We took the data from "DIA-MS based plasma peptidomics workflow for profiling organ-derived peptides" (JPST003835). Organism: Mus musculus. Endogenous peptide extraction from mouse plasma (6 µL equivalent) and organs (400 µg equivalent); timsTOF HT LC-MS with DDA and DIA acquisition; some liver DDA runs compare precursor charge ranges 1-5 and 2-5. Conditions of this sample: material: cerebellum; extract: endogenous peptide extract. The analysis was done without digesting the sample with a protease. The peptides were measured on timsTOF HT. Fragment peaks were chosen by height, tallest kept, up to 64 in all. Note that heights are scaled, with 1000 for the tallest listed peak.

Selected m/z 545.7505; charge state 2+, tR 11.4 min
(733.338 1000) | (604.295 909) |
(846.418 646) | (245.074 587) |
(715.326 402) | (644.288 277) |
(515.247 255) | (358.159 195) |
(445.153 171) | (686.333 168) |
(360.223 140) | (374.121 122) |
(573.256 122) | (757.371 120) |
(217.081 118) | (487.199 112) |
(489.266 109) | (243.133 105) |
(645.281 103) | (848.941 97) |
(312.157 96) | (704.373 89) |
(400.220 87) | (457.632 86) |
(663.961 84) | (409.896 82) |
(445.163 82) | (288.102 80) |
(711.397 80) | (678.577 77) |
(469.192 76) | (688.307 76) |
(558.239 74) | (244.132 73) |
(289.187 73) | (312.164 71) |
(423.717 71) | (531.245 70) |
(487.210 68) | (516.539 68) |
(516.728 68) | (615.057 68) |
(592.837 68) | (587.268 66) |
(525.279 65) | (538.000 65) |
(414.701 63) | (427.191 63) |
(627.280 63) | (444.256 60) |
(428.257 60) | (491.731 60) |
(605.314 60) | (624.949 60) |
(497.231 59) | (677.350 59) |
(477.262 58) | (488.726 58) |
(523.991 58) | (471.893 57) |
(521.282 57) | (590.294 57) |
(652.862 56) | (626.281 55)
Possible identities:
- DELEDEAKAA: 99%
PTMs: none
Formula: C44H71N11O21
Matched intensity: 57%
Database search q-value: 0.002
From protein: Cytochrome c oxidase assembly factor 3 homolog, mitochondrial (Coa3, Q9D2R6)
Position in protein: 86-95
Protein's organism: Mus musculus
Precursor neutral mass: 1089.486 Da
Order not shown by the fragments: D1-E2, K8-A10
Identified fragments: y7 (733.338), y6 (604.295), y8 (846.418), b2 (245.074), y7-H2O (715.326), b3 (358.159), int. EDEA (445.153), y4 (360.223), int. EDE (374.121), a2 (217.081), b4 (487.199), y5 (489.266), int. EL (243.133), int. EAKA (400.220), b4-H2O (469.192), y3 (289.187), y8++ (423.717), y6-NH3 (587.268), y8-H2O++ (414.701)